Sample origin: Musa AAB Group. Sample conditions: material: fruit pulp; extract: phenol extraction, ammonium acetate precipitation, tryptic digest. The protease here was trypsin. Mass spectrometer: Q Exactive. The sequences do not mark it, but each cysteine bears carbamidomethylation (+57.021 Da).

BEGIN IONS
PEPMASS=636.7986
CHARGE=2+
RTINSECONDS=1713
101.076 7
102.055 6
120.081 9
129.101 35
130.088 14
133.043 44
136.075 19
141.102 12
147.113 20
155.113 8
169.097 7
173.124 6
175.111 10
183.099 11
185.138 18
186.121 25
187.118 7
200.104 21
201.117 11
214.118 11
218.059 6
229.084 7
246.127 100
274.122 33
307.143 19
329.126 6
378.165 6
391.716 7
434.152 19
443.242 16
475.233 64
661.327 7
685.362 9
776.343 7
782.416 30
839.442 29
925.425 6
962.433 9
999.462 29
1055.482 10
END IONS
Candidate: CLCGPPLPACK
P(correct): 0.99
PTMs: only the fixed ones
Error: +0.1 ppm
Intensity explained: 67%
Bonds covered: 7 of 10
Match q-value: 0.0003
Observed mass: 1271.583 Da
Order not shown by the fragments: C1-L2, P6-L7, P8-A9
Annotated peaks: 246.127 is a2, 475.233 is y4, 133.043 is a1, 129.101 is y1-H2O, 274.122 is b2, 782.416 is y7, 839.442 is y8, 999.462 is y9, 147.113 is y1, 434.152 is b3, 307.143 is y2, 130.088 is y1-NH3, 141.102 is internal PA-CO, 685.362 is y6, 391.716 is y7 2+, 169.097 is internal PA, 218.059 is internal CG, 329.126 is internal PAC